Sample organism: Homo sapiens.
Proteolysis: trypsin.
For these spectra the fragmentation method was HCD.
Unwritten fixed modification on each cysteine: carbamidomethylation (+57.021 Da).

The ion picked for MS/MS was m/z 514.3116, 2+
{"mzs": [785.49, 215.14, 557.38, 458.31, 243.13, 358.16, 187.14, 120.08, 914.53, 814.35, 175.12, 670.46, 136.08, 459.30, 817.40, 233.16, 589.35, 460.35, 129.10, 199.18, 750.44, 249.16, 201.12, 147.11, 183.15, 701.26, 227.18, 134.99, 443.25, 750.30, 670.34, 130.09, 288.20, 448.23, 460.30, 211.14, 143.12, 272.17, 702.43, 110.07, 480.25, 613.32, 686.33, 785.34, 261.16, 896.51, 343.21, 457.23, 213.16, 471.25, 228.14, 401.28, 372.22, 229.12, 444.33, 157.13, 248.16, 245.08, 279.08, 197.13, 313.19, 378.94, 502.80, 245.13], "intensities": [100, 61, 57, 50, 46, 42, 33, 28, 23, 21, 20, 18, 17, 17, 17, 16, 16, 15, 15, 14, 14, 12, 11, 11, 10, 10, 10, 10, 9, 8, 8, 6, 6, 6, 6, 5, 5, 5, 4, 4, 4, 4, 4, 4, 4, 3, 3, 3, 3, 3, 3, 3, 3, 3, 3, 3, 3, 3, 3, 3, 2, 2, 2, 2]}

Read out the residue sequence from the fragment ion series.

The precursor sits at m/z 514.3116 with charge 2+, so the neutral mass is 1026.609 Da.

Beginning at water plus a proton (19.018), read the y ions from the C-terminus:
y1 175.12: +156.10 = R
y2 288.20: +113.08 = L/I
y3 401.28: +113.08 = L/I
y4 458.31: +57.03 = G
y5 557.38: +99.07 = V
y6 670.46: +113.08 = L/I
y7 785.49: +115.03 = D
y8 914.53: +129.04 = a mass that would fit E
Subtracting the last y ion from MH+: 113.09 = L/I

b series (read from the N-terminus; start 1.007, a proton):
b2 243.13: +242.12 = perhaps E + L/I, or K + N (order unknown)
b3 358.16: +115.03 = D
b4 471.25: +113.09 = L/I

These steps get as far as L{129.04}DLVGLLR, leaving the gaps open. L = Leu or Ile.

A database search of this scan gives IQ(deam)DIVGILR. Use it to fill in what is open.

129.04 = Q(deam) (calculated 129.043)
Calculated mass 1026.607 Da; observed 1026.609 Da.

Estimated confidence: 99%
Marked peaks: 785.49 is y7 | 215.14 is a2 | 557.38 is y5 | 458.31 is y4 | 243.13 is b2 | 358.16 is b3 | 914.53 is y8 | 175.12 is y1 | 670.46 is y6 | 199.18 is internal IL-CO | 201.12 is internal DI-CO | 227.18 is internal IL | 443.25 is a4 | 288.20 is y2 | 457.23 is internal Q(deam)DIV | 213.16 is internal IV | 471.25 is b4 | 401.28 is y3 | 229.12 is internal DI | 245.08 is internal Q(deam)D